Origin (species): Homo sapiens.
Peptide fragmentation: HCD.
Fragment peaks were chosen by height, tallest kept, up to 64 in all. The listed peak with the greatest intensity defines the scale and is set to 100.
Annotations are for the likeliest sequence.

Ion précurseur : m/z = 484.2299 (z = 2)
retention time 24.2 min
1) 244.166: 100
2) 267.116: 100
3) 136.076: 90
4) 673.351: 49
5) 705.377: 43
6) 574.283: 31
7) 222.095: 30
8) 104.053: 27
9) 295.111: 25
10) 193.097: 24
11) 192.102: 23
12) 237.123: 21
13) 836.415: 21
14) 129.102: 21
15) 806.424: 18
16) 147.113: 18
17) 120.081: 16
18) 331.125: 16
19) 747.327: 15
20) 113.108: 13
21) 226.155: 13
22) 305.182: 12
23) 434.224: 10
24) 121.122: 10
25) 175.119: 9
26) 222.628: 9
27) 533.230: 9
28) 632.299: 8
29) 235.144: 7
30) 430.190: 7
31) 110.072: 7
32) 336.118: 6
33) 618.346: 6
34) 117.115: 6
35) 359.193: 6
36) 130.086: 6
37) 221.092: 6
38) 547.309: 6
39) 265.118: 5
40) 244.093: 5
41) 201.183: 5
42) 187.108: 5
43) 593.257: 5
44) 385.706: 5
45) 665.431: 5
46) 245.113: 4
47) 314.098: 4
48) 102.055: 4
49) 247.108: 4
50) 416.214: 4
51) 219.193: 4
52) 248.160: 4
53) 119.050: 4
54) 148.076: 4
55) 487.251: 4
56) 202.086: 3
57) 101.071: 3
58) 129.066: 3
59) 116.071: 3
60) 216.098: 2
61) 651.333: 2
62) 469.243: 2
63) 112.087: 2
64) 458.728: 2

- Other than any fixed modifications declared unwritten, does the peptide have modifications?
  Negative.

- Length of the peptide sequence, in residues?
  Peptide length = 8 residues.

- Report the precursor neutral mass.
  Applying (m/z − 1.00728) × 2 yields 966.445 Da.

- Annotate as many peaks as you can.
  147.11: y1
244.17: y2
359.19: y3
487.25: y4
574.28: y5
673.35: y6
836.42: y7
295.11: b2
129.10: y1-H2O
130.09: y1-NH3
226.16: y2-H2O
469.24: y4-H2O
267.12: a2
187.11: int(VS)
216.10: int(SQ)
244.09: int(QD)
331.13: int(SQD)
430.19: int(VSQD)
101.07: Imm-Q
104.05: Imm-M
136.08: Imm-Y

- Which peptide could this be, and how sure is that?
  MYVSQDPK
How sure: very high
Other candidates: n/a

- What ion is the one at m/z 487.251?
  The ion observed at m/z 487.251 is y4. It represents the last 4 residues (QDPK), charge 1+.

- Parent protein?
  Trifunctional enzyme subunit beta, mitochondrial (HADHB, P55084), residues 341 to 348.

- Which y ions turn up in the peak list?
  y1, y2, y3, y4, y5, y6 and y7.